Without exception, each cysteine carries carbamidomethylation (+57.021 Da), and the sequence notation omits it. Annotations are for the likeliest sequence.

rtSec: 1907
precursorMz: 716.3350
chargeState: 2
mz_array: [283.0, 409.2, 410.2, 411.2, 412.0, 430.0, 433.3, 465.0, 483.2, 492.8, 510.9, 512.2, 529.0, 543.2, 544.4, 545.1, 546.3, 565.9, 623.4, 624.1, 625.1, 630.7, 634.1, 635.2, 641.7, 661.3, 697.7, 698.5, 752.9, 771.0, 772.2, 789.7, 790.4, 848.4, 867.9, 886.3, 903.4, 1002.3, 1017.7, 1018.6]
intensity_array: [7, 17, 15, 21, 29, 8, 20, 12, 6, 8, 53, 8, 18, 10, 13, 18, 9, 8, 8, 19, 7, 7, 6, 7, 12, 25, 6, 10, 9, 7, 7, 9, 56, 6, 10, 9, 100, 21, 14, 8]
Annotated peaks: 433.3 (y3) | 661.3 (y5) | 790.4 (y6) | 903.4 (y7) | 1002.3 (y8) | 623.4 (y10++) | 430.0 (b4) | 529.0 (b5) | 886.3 (b8) | 772.2 (y6-H2O) | 283.0 (b3-H2O) | 412.0 (b4-H2O) | 512.2 (b5-NH3) | 624.1 (b6-H2O) | 625.1 (b6-H2O iso1)
Sequence: EGNEVIEDLEER, very high
Mods: none
Formula: C58H94N16O26
Monoisotopic mass: 1430.6525 Da
Matched intensity: 53%
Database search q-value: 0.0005
Protein: DNA-directed RNA polymerase subunit beta' (rpoC, A0A2T5IJC0)
Order taken from the database: E1-G2, N3-E4, E10-R12

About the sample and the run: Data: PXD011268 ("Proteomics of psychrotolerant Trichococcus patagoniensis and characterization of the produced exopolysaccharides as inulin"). The sample was taken from Trichococcus patagoniensis. Sample conditions: strain: DSM 18806T; material: cells; treatment: growth at 30 °C; extract: French press lysate, in-gel tryptic digest; fraction: gel slice d. For digestion, trypsin was used. Note that the data were acquired on LTQ Orbitrap with CID fragmentation. Expect fragment mass errors of up to 0.5 m/z.